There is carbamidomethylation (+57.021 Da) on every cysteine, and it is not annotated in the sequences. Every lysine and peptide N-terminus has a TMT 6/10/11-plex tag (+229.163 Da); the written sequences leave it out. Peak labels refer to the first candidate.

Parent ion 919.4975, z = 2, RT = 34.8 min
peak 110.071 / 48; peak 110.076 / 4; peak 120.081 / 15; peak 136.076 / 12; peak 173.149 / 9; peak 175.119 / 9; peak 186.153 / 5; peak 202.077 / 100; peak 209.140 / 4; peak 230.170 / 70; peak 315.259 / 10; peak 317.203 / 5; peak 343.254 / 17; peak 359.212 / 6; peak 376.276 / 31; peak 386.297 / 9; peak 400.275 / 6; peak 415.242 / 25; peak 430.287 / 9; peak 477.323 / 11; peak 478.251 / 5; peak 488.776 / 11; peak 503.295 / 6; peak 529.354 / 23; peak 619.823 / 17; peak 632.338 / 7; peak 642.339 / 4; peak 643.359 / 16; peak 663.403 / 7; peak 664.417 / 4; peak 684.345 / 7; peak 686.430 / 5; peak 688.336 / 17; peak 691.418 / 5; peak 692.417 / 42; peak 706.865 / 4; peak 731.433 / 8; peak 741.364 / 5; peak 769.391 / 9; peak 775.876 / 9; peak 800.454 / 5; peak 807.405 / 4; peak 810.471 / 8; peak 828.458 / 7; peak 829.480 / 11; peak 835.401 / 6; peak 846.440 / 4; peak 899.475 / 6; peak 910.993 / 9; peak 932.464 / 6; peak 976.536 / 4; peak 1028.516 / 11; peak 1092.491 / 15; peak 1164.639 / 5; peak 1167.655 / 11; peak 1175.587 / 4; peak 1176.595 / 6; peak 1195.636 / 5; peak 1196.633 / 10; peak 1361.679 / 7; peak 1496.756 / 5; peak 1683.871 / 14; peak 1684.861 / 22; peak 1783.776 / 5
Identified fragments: 230.170 is cleaved tag, 376.276 is y1, 343.254 is b1, 643.359 is b4, 120.081 is imm. F, 1028.516 is b8, 477.323 is y2, 315.259 is a1, 810.471 is y4, 663.403 is y3, 1361.679 is b10, 899.475 is b7, 400.275 is b2, 1176.595 is b9 iso1, 1195.636 is y8, 1175.587 is b9
Rank 1: LGQDGQAEFWTK (99%)
Monoisotopic mass: 1836.9776 Da
Precursor mass error: +1.6 ppm
Precursor neutral mass: 1836.980 Da
Stretches of unproven order: Q3-D4, G5-A7

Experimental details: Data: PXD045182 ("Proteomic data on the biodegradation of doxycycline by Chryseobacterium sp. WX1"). The sample was sourced from Chryseobacterium sp. P567. Experimental condition: strain: WX1; material: cells; time: 24 h; medium: doxycycline degradation medium. Digested with trypsin. The instrument in this experiment was Orbitrap Exploris 480; ions were fragmented by HCD.